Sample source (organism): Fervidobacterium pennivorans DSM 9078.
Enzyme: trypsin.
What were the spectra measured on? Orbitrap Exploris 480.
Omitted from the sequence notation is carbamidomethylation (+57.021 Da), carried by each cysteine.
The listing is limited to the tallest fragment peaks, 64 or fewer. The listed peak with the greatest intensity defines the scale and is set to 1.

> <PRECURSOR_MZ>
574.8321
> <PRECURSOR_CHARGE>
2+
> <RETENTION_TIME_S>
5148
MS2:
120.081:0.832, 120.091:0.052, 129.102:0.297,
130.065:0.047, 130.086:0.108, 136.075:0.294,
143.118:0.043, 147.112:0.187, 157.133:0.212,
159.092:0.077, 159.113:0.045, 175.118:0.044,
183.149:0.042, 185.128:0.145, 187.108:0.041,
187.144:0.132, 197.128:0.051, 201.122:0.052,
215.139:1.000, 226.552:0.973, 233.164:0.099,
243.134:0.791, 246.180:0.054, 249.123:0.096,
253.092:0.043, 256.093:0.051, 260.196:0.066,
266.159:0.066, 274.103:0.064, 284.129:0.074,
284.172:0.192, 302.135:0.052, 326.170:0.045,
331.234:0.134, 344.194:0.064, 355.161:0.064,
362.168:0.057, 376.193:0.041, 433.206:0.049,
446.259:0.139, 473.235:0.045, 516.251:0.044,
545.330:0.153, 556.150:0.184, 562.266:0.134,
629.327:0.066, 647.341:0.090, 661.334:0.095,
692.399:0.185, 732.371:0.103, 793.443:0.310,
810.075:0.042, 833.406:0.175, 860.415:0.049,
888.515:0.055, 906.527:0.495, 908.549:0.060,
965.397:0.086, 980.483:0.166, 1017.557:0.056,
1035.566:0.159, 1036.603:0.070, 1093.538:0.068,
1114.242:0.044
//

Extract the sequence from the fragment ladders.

A precursor at m/z 574.8321 with charge 2+ means a neutral mass of 1147.650 Da.

y ions read from the C-terminal end; the starting point is water plus a proton (19.018):
y1 147.112: +128.094 = K
y2 260.196: +113.084 = L/I
y3 331.234: +71.038 = A
y4 446.259: +115.025 = D
y5 545.330: +99.071 = V
y6 692.399: +147.069 = F
y7 793.443: +101.044 = T
y8 906.527: +113.084 = L/I
y9 1035.566: +129.039 = E
Whole peptide (MH+) minus the last y ion: 113.09 = L/I

Answer: the peptide is IELTFVDALK, with calculated mass 1147.649 Da. The steps do not tell L from I, so the letters chosen there are not shown by the ladders.

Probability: 99%
Ions assigned: 147.11 (y1); 260.20 (y2); 331.23 (y3); 446.26 (y4); 545.33 (y5); 692.40 (y6); 793.44 (y7); 906.53 (y8); 1035.57 (y9); 243.13 (b2); 129.10 (y1-H2O); 130.09 (y1-NH3); 888.52 (y8-H2O); 1017.56 (y9-H2O); 215.14 (a2); 157.13 (internal AL-CO); 185.13 (internal AL); 249.12 (internal TF); 362.17 (internal FVD); 433.21 (internal FVDA); 120.08 (F immonium)